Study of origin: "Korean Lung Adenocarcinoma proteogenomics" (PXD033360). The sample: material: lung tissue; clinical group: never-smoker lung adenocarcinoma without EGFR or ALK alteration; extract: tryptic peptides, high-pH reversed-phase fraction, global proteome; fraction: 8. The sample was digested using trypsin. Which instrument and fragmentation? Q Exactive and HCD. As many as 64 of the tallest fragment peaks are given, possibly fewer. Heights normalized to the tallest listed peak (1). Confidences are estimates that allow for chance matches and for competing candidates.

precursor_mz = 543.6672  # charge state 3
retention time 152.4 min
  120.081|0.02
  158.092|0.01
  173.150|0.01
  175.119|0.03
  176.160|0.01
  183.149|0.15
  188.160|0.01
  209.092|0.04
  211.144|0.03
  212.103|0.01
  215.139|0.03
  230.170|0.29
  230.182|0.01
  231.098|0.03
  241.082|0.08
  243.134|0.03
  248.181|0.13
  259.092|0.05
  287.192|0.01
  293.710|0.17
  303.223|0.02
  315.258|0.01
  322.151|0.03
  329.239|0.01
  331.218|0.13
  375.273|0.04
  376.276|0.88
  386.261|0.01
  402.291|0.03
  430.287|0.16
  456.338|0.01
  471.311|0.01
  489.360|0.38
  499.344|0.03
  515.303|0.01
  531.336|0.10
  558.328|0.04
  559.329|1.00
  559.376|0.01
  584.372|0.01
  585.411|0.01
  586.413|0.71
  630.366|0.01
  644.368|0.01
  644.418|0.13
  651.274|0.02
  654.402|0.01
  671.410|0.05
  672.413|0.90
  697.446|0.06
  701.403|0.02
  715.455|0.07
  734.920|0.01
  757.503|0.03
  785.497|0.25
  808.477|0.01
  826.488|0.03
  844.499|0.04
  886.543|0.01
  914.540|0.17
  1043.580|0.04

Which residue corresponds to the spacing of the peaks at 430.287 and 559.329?
Gap of 129.042 observed, consistent with residue mass 129.043 for glutamate (E).

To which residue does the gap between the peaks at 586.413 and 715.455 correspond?
The separation is 129.042, consistent with glutamate (E) at residue mass 129.043.

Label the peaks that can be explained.
b3 559.329
b4 672.413
y1 376.276
y3 586.413
y2 489.360
tag ion 230.170
b5 785.497
y3++ 293.710
b6 914.540
b2 430.287
internal-PI-CO 183.149
a4 644.418
b1 331.218
a3 531.336
internal-EE-H2O 241.082
y4 715.455
y4-H2O 697.446
internal-EE 259.092
b7 1043.580
y5 844.499
internal-EL 243.134
a2 402.291
internal-EL-CO 215.139
internal-EE-CO 231.098
y5-H2O 826.488
a5 757.503
internal-PI 211.144
a1 303.223
a6 886.543
b4-H2O 654.402

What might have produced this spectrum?
1) [+229.1629]-TVELIEEPIK[+229.1629] (99%)

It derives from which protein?
Beta-mannosidase (MANBA, O00462), residues 325 to 334.